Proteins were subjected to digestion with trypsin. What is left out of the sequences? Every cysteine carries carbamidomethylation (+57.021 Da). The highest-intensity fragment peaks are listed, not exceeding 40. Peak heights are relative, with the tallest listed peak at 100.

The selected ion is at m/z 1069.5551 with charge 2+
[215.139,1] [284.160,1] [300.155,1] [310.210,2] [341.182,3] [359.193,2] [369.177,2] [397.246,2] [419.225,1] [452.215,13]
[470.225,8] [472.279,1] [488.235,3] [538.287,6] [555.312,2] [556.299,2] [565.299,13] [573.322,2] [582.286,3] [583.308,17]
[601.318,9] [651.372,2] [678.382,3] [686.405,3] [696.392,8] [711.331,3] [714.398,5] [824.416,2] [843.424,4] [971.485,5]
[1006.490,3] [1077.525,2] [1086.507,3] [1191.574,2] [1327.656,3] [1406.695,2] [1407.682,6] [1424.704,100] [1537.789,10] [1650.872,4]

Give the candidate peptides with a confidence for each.
EGSLTLIPGALDFLEYANSK
Certainty: 99%

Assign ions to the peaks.
419.225 y4 | 582.286 y5 | 711.331 y6 | 824.416 y7 | 971.485 y8 | 1086.507 y9 | 1327.656 y12 | 1424.704 y13 | 1537.789 y14 | 1650.872 y15 | 488.235 b5 | 601.318 b6 | 714.398 b7 | 1406.695 y13-H2O | 1407.682 y13-NH3 | 369.177 b4-H2O | 470.225 b5-H2O | 583.308 b6-H2O | 696.392 b7-H2O | 573.322 a6 | 686.405 a7 | 215.139 internal-LT | 300.155 internal-ALD | 359.193 internal-GSLT

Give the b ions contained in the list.
b5, b6 and b7.

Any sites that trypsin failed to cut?
No missed sites.

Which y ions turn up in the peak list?
y4, y5, y6, y7, y8, y9, y12, y13, y14 and y15.

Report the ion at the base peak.
The peak at m/z 1424.704 belongs to y13, i.e. the last 13 residues (PGALDFLEYANSK), charge 1+.